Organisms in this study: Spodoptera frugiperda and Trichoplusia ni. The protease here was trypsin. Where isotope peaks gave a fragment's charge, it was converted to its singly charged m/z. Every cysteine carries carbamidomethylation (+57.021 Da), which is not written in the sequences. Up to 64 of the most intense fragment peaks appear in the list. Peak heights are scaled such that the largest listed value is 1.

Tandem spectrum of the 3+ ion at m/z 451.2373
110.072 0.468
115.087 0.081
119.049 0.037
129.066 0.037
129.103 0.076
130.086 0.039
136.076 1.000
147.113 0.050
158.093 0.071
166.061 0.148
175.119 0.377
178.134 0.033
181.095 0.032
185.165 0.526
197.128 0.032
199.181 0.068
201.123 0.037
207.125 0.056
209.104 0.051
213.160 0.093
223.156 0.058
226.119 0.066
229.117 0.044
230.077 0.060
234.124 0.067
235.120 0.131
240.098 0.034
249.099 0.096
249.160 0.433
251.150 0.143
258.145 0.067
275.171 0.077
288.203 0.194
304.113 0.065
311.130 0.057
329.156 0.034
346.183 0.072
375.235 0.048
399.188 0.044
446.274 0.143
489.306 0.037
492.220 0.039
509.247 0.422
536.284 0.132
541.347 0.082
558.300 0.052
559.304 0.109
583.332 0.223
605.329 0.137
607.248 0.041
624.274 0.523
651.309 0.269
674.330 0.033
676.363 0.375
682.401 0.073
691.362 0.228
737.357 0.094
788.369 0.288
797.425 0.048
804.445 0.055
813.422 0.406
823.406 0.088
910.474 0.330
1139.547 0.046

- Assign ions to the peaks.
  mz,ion
175.119,y1
288.203,y2
605.329,y5
676.363,y6
813.422,y7
910.474,y8
1139.547,y10
213.160,b2
158.093,y1-17
185.165,a2
110.072,imm(H)

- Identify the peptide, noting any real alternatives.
  VLDNPHASTELR
Confidence: secure, 99%
Other contenders: -

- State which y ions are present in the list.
  y1, y2, y5, y6, y7, y8 and y10.

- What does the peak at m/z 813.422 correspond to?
  Ion y7 is the peak at m/z 813.422: the last 7 residues (HASTELR), charge 1+.

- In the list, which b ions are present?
  b2.